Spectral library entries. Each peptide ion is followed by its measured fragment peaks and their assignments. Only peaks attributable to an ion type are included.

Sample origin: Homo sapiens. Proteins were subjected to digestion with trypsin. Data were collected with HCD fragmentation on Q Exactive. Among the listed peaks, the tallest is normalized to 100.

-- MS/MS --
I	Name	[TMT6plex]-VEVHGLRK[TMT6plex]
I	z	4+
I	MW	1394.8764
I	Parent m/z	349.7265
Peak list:
195.088,8 [internal HG] 230.170,100 [tag ion]
280.518,15 [y5+++] 301.243,29 [a1+]
329.238,56 [b1+] 345.224,25 [precursor-H2O++++]
351.745,45 [y4++] 376.276,24 [y1+]
411.760,6 [y5-NH3++] 420.274,33 [y5++]
430.286,25 [a2+] 458.281,91 [b2+]
469.808,3 [y6++] 515.350,7 [y2-NH3+]
529.357,12 [a3+] 557.350,16 [b3+]
685.457,3 [y4-NH3+]
Conf.: 0.98